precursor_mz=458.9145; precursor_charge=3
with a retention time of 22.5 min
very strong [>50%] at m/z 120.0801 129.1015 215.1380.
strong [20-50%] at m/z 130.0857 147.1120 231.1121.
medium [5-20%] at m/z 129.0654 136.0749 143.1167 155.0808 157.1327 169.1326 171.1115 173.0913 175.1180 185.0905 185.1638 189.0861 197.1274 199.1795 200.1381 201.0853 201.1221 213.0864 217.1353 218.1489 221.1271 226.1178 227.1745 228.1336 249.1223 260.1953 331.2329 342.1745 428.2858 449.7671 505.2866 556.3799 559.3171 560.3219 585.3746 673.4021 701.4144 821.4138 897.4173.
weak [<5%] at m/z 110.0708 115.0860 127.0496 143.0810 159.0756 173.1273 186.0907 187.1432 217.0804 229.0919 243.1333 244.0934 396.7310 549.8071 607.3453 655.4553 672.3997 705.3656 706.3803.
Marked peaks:
147.1120,y1 +K
218.1489,y2 +A
331.2329,y3 +L
428.2858,y4 +P
556.3799,y5 +K
655.4553,y6 +V
449.7671,y8++ +NE
549.8071,y10++ +AE
129.1015,y1-H2O
130.0857,y1-NH3
200.1381,y2-H2O
201.1221,y2-NH3
505.2866,y9-H2O++
249.1223,a2
120.0801,immonium F
Shortlist: {"EFAENEVKPLAK": 0.99}
Calculated monoisotopic mass: 1373.7191 Da | Precursor error: +1.9 ppm | Share of listed intensity explained: 38% | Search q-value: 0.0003 | Neutral mass: 1373.722 Da

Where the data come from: Sample conditions: organism: human gut metagenome; material: feces (ex vivo cultured gut microbiota). Protease used: trypsin. The instrument in this experiment was Orbitrap Exploris 480; ions were fragmented by HCD.